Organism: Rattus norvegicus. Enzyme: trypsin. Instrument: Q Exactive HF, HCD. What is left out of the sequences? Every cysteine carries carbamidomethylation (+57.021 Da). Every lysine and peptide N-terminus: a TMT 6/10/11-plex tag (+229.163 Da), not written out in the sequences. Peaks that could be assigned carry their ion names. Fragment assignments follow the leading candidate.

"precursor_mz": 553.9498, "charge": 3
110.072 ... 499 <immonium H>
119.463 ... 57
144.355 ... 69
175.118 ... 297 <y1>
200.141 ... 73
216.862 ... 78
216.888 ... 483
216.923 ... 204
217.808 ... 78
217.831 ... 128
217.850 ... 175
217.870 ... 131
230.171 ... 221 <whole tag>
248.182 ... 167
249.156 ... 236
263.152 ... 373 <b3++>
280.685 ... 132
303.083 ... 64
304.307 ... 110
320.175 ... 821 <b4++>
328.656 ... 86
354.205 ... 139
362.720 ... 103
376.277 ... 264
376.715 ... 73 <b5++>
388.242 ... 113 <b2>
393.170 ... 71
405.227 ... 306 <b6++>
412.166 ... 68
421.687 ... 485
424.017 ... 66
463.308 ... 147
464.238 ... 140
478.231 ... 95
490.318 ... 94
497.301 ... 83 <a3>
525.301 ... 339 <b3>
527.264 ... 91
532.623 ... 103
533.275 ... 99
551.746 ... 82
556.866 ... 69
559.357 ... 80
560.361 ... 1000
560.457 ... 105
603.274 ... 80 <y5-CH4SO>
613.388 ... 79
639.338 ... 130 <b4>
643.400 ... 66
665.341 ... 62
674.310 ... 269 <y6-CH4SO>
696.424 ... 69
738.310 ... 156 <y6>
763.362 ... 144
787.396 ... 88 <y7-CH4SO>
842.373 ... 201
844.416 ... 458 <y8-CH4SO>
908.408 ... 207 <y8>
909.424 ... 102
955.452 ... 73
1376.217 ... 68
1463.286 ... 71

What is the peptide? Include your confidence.
* ASHNIGIAM(ox)DTER (99%)

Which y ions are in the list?
y1, y6 and y8.

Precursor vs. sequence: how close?
The m/z calculates to 553.9489, so the error is +1.6 ppm.

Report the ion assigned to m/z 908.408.
mz=908.408; ion=y8; description=the last 8 residues (GIAMDTER), charge 1+

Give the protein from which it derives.
Dihydrolipoamide acetyltransferase component of pyruvate dehydrogenase complex (Dbt, F7EMY8), residues 340 to 352.